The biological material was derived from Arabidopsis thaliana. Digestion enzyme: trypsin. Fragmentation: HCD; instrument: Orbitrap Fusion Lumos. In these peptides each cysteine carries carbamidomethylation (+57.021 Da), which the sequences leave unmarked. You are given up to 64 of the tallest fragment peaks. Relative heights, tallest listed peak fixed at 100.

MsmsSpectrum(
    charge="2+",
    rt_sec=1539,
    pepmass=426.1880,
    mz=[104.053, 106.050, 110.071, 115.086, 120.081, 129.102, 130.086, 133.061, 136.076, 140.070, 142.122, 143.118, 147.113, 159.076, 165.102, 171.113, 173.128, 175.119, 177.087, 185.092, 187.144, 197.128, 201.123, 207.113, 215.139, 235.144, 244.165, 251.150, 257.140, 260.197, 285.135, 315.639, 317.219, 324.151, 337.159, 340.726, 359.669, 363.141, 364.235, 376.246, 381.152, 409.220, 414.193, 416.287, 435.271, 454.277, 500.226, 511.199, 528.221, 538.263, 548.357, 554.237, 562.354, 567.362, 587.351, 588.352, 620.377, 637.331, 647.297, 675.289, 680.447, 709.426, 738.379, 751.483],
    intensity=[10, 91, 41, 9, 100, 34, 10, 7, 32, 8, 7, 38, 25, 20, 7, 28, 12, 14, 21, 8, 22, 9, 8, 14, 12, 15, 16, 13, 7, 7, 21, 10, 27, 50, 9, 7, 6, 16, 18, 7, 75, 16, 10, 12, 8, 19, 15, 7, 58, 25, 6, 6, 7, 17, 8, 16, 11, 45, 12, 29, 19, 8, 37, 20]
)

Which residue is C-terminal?
Residue: serine (S).

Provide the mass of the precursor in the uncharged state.
850.361 Da, which is the difference m/z − 1.00728 multiplied by 2.

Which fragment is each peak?
y1 106.05, y2 177.09, b3 381.15, b4 528.22, b5 675.29, y2-18 159.08, y6-18(2+) 359.67, b3-18 363.14, b4-17 511.20, a4 500.23, a5 647.30, imm(H) 110.07, imm(F) 120.08

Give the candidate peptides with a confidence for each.
DQHFFAS
Certainty: 0.90

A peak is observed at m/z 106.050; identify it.
m/z 106.050 = y1; the last residue (S), charge 1+.

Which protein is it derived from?
Chloroplast stem-loop binding protein of 41 kDa b, chloroplastic (CSP41B, Q9SA52), residues 319 to 325; it is shared, with other genes numbering 1.